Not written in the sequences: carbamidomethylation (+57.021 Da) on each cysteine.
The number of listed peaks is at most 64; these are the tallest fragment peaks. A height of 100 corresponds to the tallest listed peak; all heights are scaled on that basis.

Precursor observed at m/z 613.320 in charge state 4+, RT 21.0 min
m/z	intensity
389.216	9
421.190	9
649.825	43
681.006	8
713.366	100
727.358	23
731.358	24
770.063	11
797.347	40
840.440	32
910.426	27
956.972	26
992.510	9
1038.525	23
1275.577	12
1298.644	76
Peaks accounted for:
* 421.19 = y3 +NCK
* 797.35 = y7
* 910.43 = y8 +I
* 1038.53 = y9 +K
* 1298.64 = y11 +PY
* 649.83 = y11^2
* 956.97 = y17^2
* 681.01 = y18^3 +K
* 713.37 = y19^3 +P
* 770.06 = y21^3 +GI
* 389.22 = int PYK
Rank 1: AAGIPKACGVNIPYKISTSTNCK
P(correct): 0.90
Chemical formula: C105H176N30O33S2 | Precursor neutral mass: 2449.251 Da | Residues the ladder does not order: G3-I4, A7-I12, P13-Y14, S17-T20, N21-K23

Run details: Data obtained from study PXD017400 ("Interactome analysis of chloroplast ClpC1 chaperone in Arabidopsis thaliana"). Sampled organism(s): Arabidopsis thaliana. Experimental condition: material: rosette leaf, StrepTactin affinity eluate. The proteins were cleaved with trypsin. Spectrometer: Q Exactive.